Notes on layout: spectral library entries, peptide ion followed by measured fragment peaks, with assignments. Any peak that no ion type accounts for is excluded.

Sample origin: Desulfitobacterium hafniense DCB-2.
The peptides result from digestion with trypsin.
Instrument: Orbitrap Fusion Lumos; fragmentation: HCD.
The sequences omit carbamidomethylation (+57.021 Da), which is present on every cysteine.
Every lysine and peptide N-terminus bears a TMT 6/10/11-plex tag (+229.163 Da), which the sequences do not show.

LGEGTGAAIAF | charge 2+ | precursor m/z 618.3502
120.0818 10 F immonium
157.1349 6 internal AI-CO
166.0877 24 y1
185.1301 4 internal AI
230.1722 17 cleaved tag
237.1255 11 y2
315.2623 4 a1
343.2575 8 b1
400.2794 5 b2
501.3284 3 a3
529.3232 14 b3
568.3340 1 b4-H2O
586.3450 8 b4
659.3983 4 a5
669.3830 3 b5-H2O
687.3936 10 b5
716.4204 4 a6
726.4047 5 b6-H2O
744.4150 78 b6
787.4576 30 a7
797.4423 3 b7-H2O
815.4527 100 b7
858.4951 20 a8
868.4797 2 b8-H2O
886.4901 90 b8
971.5803 3 a9
999.5753 5 b9
How sure: 99%

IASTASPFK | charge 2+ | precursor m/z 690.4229
120.0815 6 F immonium
230.1715 100 cleaved tag
315.2616 16 a1
343.2567 24 b1
376.2784 27 y1
386.2985 3 a2
414.2943 16 b2
473.3315 4 a3
501.3282 5 b3
523.3468 6 y2
584.3665 3 b4-H2O
602.3752 7 b4
620.4008 19 y3
673.4139 7 b5
707.4341 9 y4
732.4512 3 a6
760.4468 9 b6
778.4713 4 y5
966.5490 5 y7
1004.5677 3 b8
1037.5891 8 y8
How sure: 99%

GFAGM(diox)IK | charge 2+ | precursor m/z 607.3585
120.0816 5 F immonium
221.0606 3 internal GM(diox)
230.1718 100 cleaved tag
259.1986 11 a1
276.1363 2 internal FAG
287.1938 31 b1
292.0982 6 internal AGM(diox)
376.2786 37 y1
406.2684 32 a2
434.2634 34 b2
439.1679 3 internal FAGM(diox)
477.3059 11 a3
489.3636 16 y2
505.3012 24 b3
562.3229 24 b4
652.3949 8 y3
697.3589 16 a5
709.4167 32 y4
725.3542 57 b5
780.4543 26 y5
810.4438 20 a6
838.4390 16 b6
927.5234 16 y6
How sure: 90%

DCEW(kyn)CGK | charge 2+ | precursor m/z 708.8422
133.0438 4 C(cam) immonium
230.1715 100 cleaved tag
345.1997 52 b1
376.2787 19 y1
433.3007 40 y2
477.2366 24 a2
480.1575 4 internal CEW(kyn)
505.2317 21 b2
593.3322 42 y3
606.2800 28 a3
634.2749 27 b3
699.8356 5 precursor-H2O++
766.3809 29 y4-NH3
783.4077 29 y4
824.3503 38 b4
894.4432 4 y5-H2O
912.4514 12 y5
956.3867 27 a5
984.3812 25 b5
1013.4048 3 a6
1041.4042 11 b6
1055.4580 3 y6-NH3
1072.4823 34 y6
How sure: 90%

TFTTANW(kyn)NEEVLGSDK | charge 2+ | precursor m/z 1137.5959
230.1718 100 cleaved tag
244.0944 4 internal NE
303.2252 17 a1
305.1265 4 internal NW(kyn)
331.2203 41 b1
373.1380 3 internal NEE
376.2785 66 y1
450.2946 13 a2
460.2787 4 b2-H2O
478.2896 29 b2
491.3070 9 y2
551.3426 10 a3
561.3270 8 b3-H2O
578.3385 10 y3
579.3383 32 b3
635.3602 34 y4
652.3908 11 a4
662.3757 10 b4-H2O
680.3859 24 b4
723.4269 8 a5
733.4121 5 b5-H2O
748.4442 30 y5
751.4226 19 b5
847.5121 12 y6
865.4671 15 b6
976.5544 9 y7
1055.5383 6 b7
1056.5428 6 b7 isotope
1087.5870 3 y8-H2O
1088.5917 3 y8-H2O isotope
1105.5956 5 y8
1169.5848 5 b8
1170.5802 6 b8 isotope
1270.6262 3 a9
1298.6257 5 b9
1299.6262 8 b9 isotope
1410.6371 3 b10-NH3
1427.6702 6 b10
1428.6674 8 b10 isotope
How sure: 90%

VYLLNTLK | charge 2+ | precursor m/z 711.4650
136.0766 3 Y immonium
230.1715 100 cleaved tag
249.1610 4 internal YL-CO
277.1565 4 internal YL
301.2455 30 a1
329.2407 41 b1
376.2782 31 y1
464.3092 7 a2
489.3626 15 y2
492.3053 46 b2
577.3951 8 a3
590.4111 15 y3
605.3894 39 b3
687.4264 3 y4-NH3
702.9515 3 precursor-NH3++
704.4543 23 y4
718.4745 25 b4
817.5386 25 y5
832.5170 18 b5
905.5717 4 a6
915.5529 4 b6-H2O
930.6227 13 y6
933.5659 11 b6
1028.6417 2 b7-H2O
1046.6534 4 b7
1075.6741 2 y7-H2O
1093.6866 28 y7
How sure: 99%